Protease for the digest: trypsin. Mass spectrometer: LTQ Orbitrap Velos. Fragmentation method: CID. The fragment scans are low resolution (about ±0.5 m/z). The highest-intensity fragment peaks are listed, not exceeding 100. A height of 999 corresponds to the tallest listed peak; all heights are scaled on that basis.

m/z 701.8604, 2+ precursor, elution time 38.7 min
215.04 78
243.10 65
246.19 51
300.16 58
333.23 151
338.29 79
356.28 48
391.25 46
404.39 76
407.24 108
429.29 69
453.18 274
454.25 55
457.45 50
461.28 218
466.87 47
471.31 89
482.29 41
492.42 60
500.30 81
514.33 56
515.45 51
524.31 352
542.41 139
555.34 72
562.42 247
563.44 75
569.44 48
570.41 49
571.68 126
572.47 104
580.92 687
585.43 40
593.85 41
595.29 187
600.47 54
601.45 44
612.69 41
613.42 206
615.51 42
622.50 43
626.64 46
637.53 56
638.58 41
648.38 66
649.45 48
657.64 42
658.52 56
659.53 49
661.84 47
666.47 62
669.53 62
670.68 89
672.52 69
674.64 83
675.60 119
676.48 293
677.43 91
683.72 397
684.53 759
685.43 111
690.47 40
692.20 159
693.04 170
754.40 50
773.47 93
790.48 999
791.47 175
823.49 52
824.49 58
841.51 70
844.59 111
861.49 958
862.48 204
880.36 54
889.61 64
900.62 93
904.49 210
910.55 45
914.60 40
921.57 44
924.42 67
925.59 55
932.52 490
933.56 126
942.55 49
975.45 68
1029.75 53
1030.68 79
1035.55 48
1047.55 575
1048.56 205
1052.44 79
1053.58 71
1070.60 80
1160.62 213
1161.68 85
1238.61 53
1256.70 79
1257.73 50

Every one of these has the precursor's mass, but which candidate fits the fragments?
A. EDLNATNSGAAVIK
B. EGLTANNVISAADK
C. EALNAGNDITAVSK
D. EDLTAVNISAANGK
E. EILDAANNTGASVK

EILDAANNTGASVK, listed as E.

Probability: 99%
What each peak is: b2 243.10, y2 246.19, y3 333.23, b3-H2O 338.29, b3 356.28, y4 404.39, b4-H2O 453.18, b4-H2O M+1 454.25, y5 461.28, b4 471.31, a5 514.33, b5-H2O or y11++ 524.31, b5 542.41, y6 562.42, y6 M+1 563.44, y12++ 580.92, a6 585.43, b6-H2O 595.29, b6 613.42, y7 676.48, y7 M+1 677.43, precursor-H2O++ 693.04, y8-NH3 773.47, y8 790.48, y8 M+1 791.47, b8-H2O 823.49, b8-NH3 824.49, b8 841.51, y9 861.49, y9 M+1 862.48, b9-H2O 924.42, y10 932.52, y10 M+1 933.56, b9 942.55, y11 1047.55, y11 M+1 1048.56, b11 1070.60, y12 1160.62, y12 M+1 1161.68, b13-H2O 1238.61